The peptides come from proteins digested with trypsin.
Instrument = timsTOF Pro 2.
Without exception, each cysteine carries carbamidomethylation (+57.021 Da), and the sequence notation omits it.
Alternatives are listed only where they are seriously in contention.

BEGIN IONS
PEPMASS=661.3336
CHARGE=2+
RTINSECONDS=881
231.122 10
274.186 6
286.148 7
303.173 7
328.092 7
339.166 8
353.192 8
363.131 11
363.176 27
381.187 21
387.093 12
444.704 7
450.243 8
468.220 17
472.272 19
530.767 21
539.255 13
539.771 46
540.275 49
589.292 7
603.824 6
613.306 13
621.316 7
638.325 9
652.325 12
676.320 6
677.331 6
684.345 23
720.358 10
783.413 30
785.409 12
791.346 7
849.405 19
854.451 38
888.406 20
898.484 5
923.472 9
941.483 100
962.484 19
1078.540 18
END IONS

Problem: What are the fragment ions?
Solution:
y2 +QR 303.173
y3 +F 450.243
y4 +Y 613.306
y5 +A 684.345
y6 +V 783.413
y7 +A 854.451
y8 +S 941.483
y9 +H 1078.540
y9(2+) 539.771
y10(2+) +K 603.824
b3 +DKH 381.187
b4 +S 468.220
b5 +A 539.255
b6 +V 638.325
y2-NH3 286.148
y8-H2O 923.472
y9-H2O(2+) 530.767
b3-H2O 363.176
a3 353.192
precursor-H2O(2+) 652.325
y9(2+) M+1 540.275

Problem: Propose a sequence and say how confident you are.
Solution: DKHSAVAYFQR
Estimated probability: 99%
Also possible: none

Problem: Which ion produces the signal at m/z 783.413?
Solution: Ion y6 is the peak at m/z 783.413: the last 6 residues (VAYFQR), charge 1+.

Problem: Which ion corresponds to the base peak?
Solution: The signal at m/z 941.483 is annotated y8: the last 8 residues (SAVAYFQR), charge 1+.

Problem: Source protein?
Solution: Neutrophil cytosol factor 2 (Ncf2, O70145), residues 67 to 77.